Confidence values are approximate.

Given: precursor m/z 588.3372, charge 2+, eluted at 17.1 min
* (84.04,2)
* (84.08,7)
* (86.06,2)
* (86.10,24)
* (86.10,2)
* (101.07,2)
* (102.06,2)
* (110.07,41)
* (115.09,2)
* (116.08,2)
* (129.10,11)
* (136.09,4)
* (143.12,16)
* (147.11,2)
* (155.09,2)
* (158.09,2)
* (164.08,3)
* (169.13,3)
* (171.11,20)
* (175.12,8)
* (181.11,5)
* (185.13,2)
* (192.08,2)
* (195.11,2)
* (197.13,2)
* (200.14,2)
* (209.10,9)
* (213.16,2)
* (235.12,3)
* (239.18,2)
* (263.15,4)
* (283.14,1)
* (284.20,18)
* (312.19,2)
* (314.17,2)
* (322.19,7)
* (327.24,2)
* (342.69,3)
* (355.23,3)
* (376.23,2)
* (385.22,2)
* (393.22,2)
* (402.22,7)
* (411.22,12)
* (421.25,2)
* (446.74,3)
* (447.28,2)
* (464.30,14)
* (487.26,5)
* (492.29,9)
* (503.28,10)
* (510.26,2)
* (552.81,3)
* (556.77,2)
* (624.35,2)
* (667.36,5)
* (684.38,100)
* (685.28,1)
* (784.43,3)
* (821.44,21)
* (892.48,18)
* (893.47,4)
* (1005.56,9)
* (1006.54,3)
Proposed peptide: AVLAHPGQNLR, firm
Mods: none | Precursor mass error: +2.3 ppm | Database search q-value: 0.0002 | Taxon: Anaerostipes caccae | Precursor neutral mass: 1174.660 Da | Stretches of unproven order: P6-L10
Annotation: y1 175.12, y6 684.38, y6++ 342.69, y7 821.44, y7++ 411.22, y8 892.48, y8++ 446.74, y9 1005.56, y9++ 503.28, y10++ 552.81, b2 171.11, b3 284.20, b4 355.23, b5 492.29, y1-NH3 158.09, y3-NH3 385.22, y6-NH3 667.36, a2 143.12, a4 327.24, a5 464.30, internal AH-CO 181.11, internal LA 185.13, internal AH 209.10, internal VL 213.16, internal HP 235.12, internal PGQ 283.14, internal LAH 322.19, internal VLAH 421.25, imm. Q-NH3 84.04, imm. L/I 86.10, imm. Q 101.07, imm. H 110.07

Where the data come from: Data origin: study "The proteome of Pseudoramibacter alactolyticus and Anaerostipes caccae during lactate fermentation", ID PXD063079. The study's record names Anaerostipes caccae and Pseudoramibacter alactolyticus. Sample conditions: material: cells; time: mid-exponential phase. Digestion enzyme: trypsin. Spectra from Q Exactive, fragmentation method HCD.